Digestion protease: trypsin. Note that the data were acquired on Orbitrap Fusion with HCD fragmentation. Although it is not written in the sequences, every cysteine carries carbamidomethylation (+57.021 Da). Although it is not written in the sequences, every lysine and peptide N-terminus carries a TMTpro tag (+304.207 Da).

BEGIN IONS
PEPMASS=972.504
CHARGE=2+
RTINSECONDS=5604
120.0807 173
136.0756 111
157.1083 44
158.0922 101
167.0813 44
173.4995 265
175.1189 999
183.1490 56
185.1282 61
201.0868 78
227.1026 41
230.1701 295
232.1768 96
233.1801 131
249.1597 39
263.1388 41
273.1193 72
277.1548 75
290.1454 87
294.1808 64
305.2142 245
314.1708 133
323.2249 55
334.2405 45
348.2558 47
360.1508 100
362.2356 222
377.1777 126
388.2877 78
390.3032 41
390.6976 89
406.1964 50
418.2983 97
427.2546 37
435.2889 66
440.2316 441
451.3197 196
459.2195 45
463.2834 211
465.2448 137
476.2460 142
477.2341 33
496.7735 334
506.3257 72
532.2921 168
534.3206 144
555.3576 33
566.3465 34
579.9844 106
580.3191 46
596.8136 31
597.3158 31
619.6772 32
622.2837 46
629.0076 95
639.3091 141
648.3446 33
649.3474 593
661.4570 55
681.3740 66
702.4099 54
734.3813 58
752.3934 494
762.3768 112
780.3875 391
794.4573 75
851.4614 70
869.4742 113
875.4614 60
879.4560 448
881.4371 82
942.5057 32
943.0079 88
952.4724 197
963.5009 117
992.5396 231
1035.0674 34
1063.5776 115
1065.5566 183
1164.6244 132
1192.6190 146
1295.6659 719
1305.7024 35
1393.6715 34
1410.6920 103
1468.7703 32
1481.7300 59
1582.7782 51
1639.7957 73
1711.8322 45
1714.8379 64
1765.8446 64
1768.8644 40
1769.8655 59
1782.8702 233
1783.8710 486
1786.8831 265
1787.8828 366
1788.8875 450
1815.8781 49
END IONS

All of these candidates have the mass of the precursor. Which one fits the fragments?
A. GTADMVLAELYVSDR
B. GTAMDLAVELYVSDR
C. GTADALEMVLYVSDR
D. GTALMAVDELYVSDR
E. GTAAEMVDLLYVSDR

Answer A: GTADMVLAELYVSDR.

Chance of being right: 99%
What each peak is: Y immonium (136.0756), y1-H2O (157.1083), y1-NH3 (158.0922), y1 (175.1189), int(LA) (185.1282), int(AE) (201.0868), int(LY-CO) (249.1597), int(YV) (263.1388), y2-NH3 (273.1193), int(LY) (277.1548), y2 (290.1454), cleaved tag (305.2142), int(LAE) (314.1708), a1 (334.2405), y3-NH3 (360.1508), b1 (362.2356), y3 (377.1777), int(ELY) (406.1964), int(LAEL) (427.2546), a2 (435.2889), y4-NH3 (459.2195), b2 (463.2834), y4 (476.2460), int(AELY) (477.2341), a3 (506.3257), b3 (534.3206), y5-NH3 (622.2837), y5 (639.3091), b4 (649.3474), y6-H2O (734.3813), y6 (752.3934), b5-H2O (762.3768), b5 (780.3875), a6 (851.4614), b6 (879.4560), y7 (881.4371), y8 (952.4724), precursor-H2O++ (963.5009), b7 (992.5396), b8 (1063.5776), y9 (1065.5566), y10 (1164.6244), b9 (1192.6190), y11 (1295.6659), b10 (1305.7024), y12-NH3 (1393.6715), y12 (1410.6920), b11 (1468.7703), y13 (1481.7300), y14 (1582.7782)